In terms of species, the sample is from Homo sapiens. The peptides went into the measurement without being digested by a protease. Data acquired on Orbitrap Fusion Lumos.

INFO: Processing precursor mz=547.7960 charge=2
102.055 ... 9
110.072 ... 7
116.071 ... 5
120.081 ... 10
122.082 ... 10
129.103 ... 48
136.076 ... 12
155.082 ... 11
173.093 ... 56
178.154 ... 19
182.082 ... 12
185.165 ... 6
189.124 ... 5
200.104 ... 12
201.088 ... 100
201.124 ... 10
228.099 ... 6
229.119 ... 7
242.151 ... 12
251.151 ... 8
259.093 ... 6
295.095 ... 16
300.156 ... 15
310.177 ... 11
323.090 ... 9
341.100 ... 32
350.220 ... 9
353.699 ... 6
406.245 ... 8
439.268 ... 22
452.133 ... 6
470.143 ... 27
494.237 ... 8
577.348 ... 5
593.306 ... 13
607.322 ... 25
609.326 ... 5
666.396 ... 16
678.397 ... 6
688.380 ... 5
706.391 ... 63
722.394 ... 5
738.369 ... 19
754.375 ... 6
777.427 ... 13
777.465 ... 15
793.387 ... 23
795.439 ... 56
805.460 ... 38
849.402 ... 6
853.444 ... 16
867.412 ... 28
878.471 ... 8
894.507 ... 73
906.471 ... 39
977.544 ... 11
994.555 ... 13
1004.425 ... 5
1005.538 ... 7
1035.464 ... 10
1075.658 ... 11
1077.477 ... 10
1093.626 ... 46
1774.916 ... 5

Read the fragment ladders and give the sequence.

The 2+ precursor at m/z 547.7960 corresponds to a neutral mass of 1093.577 Da.

y series from the C-terminal end, starting value H2O + H+ (19.018):
y2 189.124: +170.106 = a gap that may be A + V, or G + L/I (this step gives no order)
y4 439.268: +250.144 = a gap that may be H + L/I (this step gives no order)
y6 666.396: +227.128 = a gap that may be A + R, or L/I + N, or Q + V (this step gives no order)
y7 795.439: +129.043 = E
y8 894.507: +99.068 = V
From the last y ion to the intact peptide (MH+): 200.08 = a gap that may be A + E, or C + P (this step gives no order)

From the N-terminus, the b series, with one proton (1.007) as its origin:
b2 201.088: +200.081 = a gap that may be A + E, or C + P (this step gives no order)
b3 300.156: +99.068 = V
b ion 793.387: +493.231 = an unresolved gap
b ion 906.471: +113.084 = L/I
b ion 1005.538: +99.067 = V
Final b -> MH+ less water: 71.04 = A

Joining the ladders at b 793.387 and y 439.268: 137.06 = H

These steps get as far as <200.081>VE<227.128>HLVA, leaving the gaps open. Each L may be isoleucine.

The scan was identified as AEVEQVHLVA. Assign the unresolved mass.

Gap 200.081 -> AE (200.080)
Gap 227.128 -> QV (227.127)
Total: 1093.577 Da calculated, 1093.577 Da from the precursor.

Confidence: 99%
Peak identities: b2 (201.09), y8 (894.51), a2 (173.09), y7 (795.44), b8 (906.47), b7 (793.39), y4 (439.27), y6 (666.40), b3 (300.16), y7-H2O (777.43), a9 (977.54), immonium E (102.06), int. VHL (350.22), a8 (878.47), int. EQVH (494.24), b9 (1005.54), immonium H (110.07), y2 (189.12)